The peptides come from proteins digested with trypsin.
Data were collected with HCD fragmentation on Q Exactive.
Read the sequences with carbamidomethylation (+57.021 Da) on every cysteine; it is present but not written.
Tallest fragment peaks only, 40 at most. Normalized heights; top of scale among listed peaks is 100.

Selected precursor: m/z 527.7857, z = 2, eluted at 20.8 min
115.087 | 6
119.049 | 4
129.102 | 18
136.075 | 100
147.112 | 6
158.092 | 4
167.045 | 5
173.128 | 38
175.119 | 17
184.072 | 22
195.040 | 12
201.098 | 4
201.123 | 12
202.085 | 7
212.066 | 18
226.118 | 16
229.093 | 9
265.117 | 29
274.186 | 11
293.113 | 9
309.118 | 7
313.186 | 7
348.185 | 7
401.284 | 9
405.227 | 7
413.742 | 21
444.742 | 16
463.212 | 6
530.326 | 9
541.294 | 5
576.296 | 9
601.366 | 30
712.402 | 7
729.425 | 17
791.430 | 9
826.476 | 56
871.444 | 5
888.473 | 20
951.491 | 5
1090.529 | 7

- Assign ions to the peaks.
  y1 at 175.119 | y3 at 401.284 | y4 at 530.326 | y5 at 601.366 | y6 at 729.425 | y7 at 826.476 | y7^2 at 413.742 | b2 at 229.093 | y1-17 at 158.092 | y6-17 at 712.402 | y7-17^2 at 405.227 | b2-17 at 212.066 | b3-17 at 309.118 | a2 at 201.098

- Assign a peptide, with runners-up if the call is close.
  {"NNPQAELIR": "99%"}